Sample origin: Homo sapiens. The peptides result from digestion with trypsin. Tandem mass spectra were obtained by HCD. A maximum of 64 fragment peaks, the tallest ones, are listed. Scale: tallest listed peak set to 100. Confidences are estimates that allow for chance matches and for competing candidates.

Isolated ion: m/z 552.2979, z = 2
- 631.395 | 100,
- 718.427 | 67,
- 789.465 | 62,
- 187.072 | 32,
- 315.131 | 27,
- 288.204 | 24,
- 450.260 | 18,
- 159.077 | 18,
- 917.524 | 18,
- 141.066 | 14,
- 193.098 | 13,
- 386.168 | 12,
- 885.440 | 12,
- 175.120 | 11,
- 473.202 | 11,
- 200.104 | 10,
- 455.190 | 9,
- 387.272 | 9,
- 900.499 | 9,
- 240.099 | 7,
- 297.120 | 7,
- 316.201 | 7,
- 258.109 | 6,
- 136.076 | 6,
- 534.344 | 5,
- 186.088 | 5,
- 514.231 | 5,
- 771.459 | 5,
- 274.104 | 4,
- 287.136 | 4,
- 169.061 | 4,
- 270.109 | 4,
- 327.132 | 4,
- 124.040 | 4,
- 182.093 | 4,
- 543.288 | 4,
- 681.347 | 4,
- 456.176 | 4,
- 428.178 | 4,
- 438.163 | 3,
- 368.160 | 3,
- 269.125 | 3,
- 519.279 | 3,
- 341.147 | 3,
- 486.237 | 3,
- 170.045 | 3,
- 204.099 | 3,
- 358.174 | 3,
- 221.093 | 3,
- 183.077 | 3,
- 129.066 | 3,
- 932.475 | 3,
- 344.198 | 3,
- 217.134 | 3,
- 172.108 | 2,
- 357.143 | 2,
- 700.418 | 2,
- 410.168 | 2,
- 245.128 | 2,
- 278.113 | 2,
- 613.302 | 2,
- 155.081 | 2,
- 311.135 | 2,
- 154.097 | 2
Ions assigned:
a2: 159.08
b2-H2O: 169.06
b2-NH3: 170.05
int(QA-CO): 172.11
y1: 175.12
b2: 187.07
int(QA): 200.10
int(PF-CO): 217.13
int(PF): 245.13
int(Q[Deamidated]Q): 258.11
a3: 287.14
y2: 288.20
b3-H2O: 297.12
b3: 315.13
y5++: 316.20
int(PFV): 344.20
a4: 358.17
b4-H2O: 368.16
b4: 386.17
y3: 387.27
y8-H2O++: 450.26
b5-H2O: 455.19
b5-NH3: 456.18
b5: 473.20
y4: 534.34
p-H2O++: 543.29
y5: 631.40
y6-H2O: 700.42
y6: 718.43
y7-H2O: 771.46
y7: 789.47
y8-NH3: 900.50
y8: 917.52
Ranked matches: {"GQ[Deamidated]QASPFVLR": "99%"}
Modifications: deamidation on Q2; Explained intensity: 79%; Backbone bonds with an ion: 8 of 9; Organism: Homo sapiens; Observed mass: 1102.581 Da